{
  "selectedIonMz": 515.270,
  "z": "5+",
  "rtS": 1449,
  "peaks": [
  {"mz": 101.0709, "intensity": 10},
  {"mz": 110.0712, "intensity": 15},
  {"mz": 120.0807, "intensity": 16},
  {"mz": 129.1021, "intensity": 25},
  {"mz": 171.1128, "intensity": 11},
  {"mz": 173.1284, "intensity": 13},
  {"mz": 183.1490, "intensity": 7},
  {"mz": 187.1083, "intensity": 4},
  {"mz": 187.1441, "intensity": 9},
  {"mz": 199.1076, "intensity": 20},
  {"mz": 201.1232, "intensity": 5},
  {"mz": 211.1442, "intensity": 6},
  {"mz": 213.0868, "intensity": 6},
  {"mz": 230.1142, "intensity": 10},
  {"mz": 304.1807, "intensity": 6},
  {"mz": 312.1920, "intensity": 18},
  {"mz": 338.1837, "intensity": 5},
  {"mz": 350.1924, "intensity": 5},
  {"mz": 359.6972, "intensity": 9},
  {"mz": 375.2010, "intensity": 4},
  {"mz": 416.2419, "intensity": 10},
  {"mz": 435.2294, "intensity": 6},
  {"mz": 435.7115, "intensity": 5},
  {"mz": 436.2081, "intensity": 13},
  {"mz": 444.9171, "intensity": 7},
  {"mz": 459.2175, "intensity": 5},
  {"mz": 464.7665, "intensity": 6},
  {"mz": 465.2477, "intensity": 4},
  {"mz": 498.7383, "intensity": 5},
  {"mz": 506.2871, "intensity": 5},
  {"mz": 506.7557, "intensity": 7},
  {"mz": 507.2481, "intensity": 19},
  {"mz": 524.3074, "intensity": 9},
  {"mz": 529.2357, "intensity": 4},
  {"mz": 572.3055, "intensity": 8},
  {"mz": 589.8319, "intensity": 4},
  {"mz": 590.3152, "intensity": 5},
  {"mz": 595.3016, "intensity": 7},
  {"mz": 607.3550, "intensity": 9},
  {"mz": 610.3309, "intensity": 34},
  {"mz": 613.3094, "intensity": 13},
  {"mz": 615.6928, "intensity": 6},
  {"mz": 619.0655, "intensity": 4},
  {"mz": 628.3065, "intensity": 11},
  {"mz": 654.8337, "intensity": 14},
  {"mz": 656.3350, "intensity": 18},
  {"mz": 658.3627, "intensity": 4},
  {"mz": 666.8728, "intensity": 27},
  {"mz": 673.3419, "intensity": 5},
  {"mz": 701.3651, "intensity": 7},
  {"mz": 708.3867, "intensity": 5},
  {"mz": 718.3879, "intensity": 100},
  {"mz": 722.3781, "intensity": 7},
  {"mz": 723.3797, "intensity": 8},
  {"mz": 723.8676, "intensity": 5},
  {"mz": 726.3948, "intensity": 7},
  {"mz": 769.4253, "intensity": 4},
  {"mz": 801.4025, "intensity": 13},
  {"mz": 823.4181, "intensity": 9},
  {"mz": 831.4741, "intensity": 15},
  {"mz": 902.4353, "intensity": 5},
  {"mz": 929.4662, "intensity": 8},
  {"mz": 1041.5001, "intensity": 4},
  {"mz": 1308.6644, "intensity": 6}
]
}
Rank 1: VDGKNNVTVTVHPAVGDFDGFQKK
Probability correct: 90%
Modified residues: none; Formula: C114H178N32O36; Source protein: Glycoside hydrolase family 31 (Amuc_1008, B2UQU9); Position in protein: 729-752; Species: Akkermansia muciniphila; Observed mass: 2571.314 Da; Stretches of unproven order: V1-N6, V7-V9, T10-H12, P13-V15, G16-D17, G20-K24
Identified fragments: 129.1021 (y1-18); 120.0807 (immonium F); 110.0712 (immonium H); 654.8337 (y12(2+)); 628.3065 (b6); 101.0709 (immonium Q); 607.3550 (y5); 823.4181 (y15(2+)); 722.3781 (y6); 304.1807 (y5(2+)); 435.2294 (y7(2+)); 1308.6644 (y12); 1041.5001 (y9); 187.1083 (a2)
Probably mixed in: TPIPVNFNK, 2+, precursor 515.29. Ions: 199.1076 (b2); 312.1920 (b3); 718.3879 (y6); 769.4253 (b7); 831.4741 (y7)

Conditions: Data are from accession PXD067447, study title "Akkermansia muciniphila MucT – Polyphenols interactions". The analysed material came from Akkermansia muciniphila ATCC BAA-835. Recorded for this sample: strain: MucT (ATCC BAA-835); material: cells; medium: basal medium; treatment: vehicle control; time: 12 h. For digestion, trypsin was used. Fragmentation by HCD; spectra measured on Orbitrap Exploris 480.